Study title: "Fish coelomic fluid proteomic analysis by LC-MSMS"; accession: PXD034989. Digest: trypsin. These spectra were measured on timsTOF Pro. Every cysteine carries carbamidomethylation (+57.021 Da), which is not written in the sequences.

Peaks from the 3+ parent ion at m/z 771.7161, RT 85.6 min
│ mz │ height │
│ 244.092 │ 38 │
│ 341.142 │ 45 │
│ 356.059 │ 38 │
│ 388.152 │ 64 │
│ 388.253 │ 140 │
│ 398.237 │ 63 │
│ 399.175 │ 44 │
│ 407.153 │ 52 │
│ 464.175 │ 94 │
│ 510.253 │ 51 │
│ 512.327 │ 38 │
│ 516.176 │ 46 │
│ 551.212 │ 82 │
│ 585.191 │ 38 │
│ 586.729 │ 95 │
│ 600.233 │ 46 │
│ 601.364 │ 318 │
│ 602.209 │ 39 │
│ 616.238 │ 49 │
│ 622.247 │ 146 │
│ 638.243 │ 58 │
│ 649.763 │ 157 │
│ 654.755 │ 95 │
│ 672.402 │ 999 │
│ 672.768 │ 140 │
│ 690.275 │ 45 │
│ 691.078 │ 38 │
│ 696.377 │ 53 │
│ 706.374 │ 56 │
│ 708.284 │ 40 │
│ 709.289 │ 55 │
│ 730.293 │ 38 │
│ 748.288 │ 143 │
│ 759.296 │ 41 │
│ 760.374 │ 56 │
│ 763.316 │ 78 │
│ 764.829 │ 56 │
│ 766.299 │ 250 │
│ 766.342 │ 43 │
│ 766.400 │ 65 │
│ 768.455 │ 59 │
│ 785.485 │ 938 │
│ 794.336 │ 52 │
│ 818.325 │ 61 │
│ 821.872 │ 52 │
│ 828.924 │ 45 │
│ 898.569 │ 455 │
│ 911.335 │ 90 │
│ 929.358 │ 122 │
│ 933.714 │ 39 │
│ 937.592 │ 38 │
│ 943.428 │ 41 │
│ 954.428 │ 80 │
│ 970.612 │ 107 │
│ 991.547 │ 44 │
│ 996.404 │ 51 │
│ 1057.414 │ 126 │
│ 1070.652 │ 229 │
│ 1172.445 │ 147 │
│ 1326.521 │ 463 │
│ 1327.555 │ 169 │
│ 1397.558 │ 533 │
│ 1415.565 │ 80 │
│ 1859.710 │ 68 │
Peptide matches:
1. YGQDSSQYQDATAILANVLQK [confident, 99%]
Formula: C100H157N27O36; Precursor error: -0.9 ppm; Backbone bonds with an ion: 13 of 20; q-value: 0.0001; Precursor neutral mass: 2312.126 Da
Peak assignments:
244.092 int QD
388.253 y3
398.237 int LANV
407.153 int YQD
464.175 b4
551.212 b5
601.364 y5
638.243 b6
672.402 y6
748.288 b7-H2O
766.299 b7
768.455 y7-NH3
785.485 y7
898.569 y8
929.358 b8
1057.414 b9
1070.652 y10
1172.445 b10
1326.521 b12-H2O
1397.558 b13-H2O
1415.565 b13